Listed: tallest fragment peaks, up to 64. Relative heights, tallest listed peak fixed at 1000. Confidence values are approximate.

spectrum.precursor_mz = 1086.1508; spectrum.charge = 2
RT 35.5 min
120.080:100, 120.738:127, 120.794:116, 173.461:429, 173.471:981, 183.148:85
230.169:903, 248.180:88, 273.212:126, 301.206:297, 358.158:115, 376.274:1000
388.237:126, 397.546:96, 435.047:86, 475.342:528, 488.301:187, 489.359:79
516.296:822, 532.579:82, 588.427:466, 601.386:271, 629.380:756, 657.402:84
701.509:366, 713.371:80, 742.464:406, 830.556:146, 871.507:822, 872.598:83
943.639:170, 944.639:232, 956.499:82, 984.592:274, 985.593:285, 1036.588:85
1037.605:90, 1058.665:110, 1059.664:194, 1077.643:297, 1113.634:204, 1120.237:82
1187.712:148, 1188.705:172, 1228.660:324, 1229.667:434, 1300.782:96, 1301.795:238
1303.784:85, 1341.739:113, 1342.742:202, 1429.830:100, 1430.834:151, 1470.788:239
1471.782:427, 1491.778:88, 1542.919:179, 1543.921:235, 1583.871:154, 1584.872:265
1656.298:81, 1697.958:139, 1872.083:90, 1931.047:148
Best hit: (+229.16)-ASQILELEDLEILVK(+229.16) - 0.99
Mods: a TMT 6/10/11-plex tag on the N-terminus and a TMT 6/10/11-plex tag on K15
Molecular formula: C93[13C]8H173N19[15N]2O30
Calculated mass: 2170.2866 Da
Error: +0.2 ppm
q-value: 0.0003
Species: Chaetomium thermophilum
Neutral mass: 2170.287 Da
Stretches of unproven order: none
Assignments: {"376.274": "y1", "475.342": "y2", "588.427": "y3", "701.509": "y4", "830.556": "y5", "943.639": "y6", "1058.665": "y7", "1187.712": "y8", "1300.782": "y9", "1429.830": "y10", "1542.919": "y11", "301.206": "b1", "388.237": "b2", "516.296": "b3", "629.380": "b4", "742.464": "b5", "871.507": "b6", "984.592": "b7", "1113.634": "b8", "1228.660": "b9", "1341.739": "b10", "1470.788": "b11", "1583.871": "b12", "273.212": "a1", "488.301": "a3", "601.386": "a4", "1077.643": "precursor-NH3++", "358.158": "internal LED", "230.169": "cleaved tag", "985.593": "b7 iso1", "1188.705": "y8 iso1", "1229.667": "b9 iso1", "1430.834": "y10 iso1", "1543.921": "y11 iso1", "1584.872": "b12 iso1"}

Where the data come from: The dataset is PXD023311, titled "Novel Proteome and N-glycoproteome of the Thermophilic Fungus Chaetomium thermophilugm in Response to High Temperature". Organism of origin: Thermochaetoides thermophila. Recorded for this sample: strain: CGMCC 3.17990; material: mycelium; medium: CCM medium; time: 3 days growth; temperature: 30, 50 and 55 °C mixed in one TMT set; fraction: 17. Cleavage enzyme: trypsin. Recorded with HCD fragmentation (instrument: Q Exactive Plus).